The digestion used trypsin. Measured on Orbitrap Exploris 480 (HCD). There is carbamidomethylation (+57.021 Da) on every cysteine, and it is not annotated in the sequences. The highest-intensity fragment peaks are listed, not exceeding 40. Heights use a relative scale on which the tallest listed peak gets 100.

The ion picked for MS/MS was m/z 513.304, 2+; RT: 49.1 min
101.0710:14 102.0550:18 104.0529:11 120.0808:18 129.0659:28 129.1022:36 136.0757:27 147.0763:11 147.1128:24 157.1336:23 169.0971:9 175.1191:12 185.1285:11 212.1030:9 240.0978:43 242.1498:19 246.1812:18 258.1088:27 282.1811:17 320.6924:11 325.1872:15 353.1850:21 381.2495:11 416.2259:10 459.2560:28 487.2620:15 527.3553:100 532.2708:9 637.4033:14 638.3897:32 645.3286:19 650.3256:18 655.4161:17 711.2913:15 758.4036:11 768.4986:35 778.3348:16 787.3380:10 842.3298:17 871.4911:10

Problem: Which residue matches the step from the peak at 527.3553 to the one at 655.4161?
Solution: Subtraction gives 128.0608, which matches the residue mass of glutamine (Q) (128.0586).

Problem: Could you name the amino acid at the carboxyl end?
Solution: Lysine (K)

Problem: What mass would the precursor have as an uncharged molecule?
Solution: Mass (neutral) 1024.593 Da, computed as (m/z − 1.00728) × 2.

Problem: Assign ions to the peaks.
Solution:
101.07 imm. Q
102.06 a1
129.10 y1-H2O
147.11 y1
157.13 AI-CO internal
169.10 PA internal
185.13 AI internal
240.10 b2-H2O
242.15 QI internal
246.18 y2
258.11 b2
282.18 PAI internal
353.19 b3-H2O
381.25 PAIV internal
527.36 y5
638.39 y6-NH3
655.42 y6
768.50 y7

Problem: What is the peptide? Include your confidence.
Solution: EQIQPAIVK
Probability correct: 99%
Competing matches: -

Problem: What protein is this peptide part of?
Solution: D-alanine--D-alanine ligase (ddl, Q8A1F3, Bacteroides thetaiotaomicron), residues 176 to 184 (other genes whose proteins hold it: 2).

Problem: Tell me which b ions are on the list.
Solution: b2.

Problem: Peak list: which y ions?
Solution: y1, y2, y5, y6 and y7.